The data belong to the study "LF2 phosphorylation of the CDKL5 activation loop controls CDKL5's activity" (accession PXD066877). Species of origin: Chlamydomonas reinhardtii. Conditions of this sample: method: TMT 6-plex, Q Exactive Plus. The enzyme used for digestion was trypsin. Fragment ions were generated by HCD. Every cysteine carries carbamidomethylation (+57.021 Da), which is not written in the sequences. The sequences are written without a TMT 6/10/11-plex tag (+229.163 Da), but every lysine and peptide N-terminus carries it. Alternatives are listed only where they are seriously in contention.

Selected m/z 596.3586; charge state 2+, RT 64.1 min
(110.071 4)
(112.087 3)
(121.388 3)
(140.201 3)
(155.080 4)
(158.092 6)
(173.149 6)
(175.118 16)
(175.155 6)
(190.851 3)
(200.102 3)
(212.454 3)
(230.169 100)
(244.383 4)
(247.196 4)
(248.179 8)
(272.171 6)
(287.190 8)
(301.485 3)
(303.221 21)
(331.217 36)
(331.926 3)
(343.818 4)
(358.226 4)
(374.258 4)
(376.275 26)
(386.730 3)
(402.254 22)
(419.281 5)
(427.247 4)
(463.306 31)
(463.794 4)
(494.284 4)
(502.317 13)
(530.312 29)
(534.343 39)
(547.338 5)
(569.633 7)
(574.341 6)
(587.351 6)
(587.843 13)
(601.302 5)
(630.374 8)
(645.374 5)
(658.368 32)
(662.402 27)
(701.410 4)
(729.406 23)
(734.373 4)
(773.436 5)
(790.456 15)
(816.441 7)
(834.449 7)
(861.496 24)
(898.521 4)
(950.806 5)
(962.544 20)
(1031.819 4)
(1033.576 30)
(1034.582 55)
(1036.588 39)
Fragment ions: 376.28 y1+ +K | 463.31 y2+ +S | 534.34 y3+ +A | 662.40 y4+ +Q | 790.46 y5+ +Q | 861.50 y6+ +A | 331.22 b1+ +T | 402.25 b2+ +A | 530.31 b3+ +Q | 658.37 b4+ +Q | 729.41 b5+ +A | 816.44 b6+ +S | 645.37 y4-NH3+ | 773.44 y5-NH3+ | 386.73 y5-H2O++ | 303.22 a1+ | 374.26 a2+ | 502.32 a3+ | 630.37 a4+ | 701.41 a5+ | 587.35 precursor-H2O++ | 587.84 precursor-NH3++ | 200.10 int. AQ | 230.17 cleaved tag
Match: TAQQASK
Certainty: very strong, 99%
PTMs: only the fixed ones | Molecular formula: C45[13C]8H92N12[15N]2O16 | Error: +0.1 ppm | Matched intensity: 61% | Backbone bonds with an ion: 6 of 6 | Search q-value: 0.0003 | Source protein: Cilia- and flagella-associated protein 45 (CFAP45, A8I9E8) | Organism: Chlamydomonas reinhardtii | Stretches of unproven order: none